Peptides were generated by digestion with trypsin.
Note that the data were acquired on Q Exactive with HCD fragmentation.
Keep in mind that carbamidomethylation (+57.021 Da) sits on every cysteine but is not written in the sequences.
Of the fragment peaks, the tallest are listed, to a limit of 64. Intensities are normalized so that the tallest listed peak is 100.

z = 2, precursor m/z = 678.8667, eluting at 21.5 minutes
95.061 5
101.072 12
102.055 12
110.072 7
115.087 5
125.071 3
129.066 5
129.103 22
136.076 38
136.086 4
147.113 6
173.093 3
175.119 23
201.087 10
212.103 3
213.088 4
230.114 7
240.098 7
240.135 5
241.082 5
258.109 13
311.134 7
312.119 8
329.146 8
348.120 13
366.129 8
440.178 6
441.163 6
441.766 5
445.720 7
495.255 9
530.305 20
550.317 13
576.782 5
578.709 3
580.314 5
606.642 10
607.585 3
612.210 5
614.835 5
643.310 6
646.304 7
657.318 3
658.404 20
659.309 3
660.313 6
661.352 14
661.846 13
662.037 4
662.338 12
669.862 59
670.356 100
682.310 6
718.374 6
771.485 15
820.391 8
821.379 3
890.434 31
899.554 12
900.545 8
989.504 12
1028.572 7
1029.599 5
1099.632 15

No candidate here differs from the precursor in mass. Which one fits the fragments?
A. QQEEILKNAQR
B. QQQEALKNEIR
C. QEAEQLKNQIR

The answer is C.

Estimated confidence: high
Ion assignments: precursor-17^2 (670.356) | precursor-18^2 (669.862) | y1 (175.119) | y4 (530.305) | y5 (658.404) | y9 (1099.632) | y6 (771.485) | y9^2 (550.317) | b2 (258.109) | a1 (101.072) | y7 (899.554) | immonium E (102.055) | internal-EA (201.087) | b3-17 (312.119) | b3 (329.146) | b3-18 (311.134) | y8 (1028.572) | a2 (230.114) | b2-18 (240.098) | b4-18 (440.178) | b4-17 (441.163) | b6-17 (682.310) | y10^2 (614.835) | y7-17^2 (441.766) | b2-17 (241.082) | internal-EA-28 (173.093)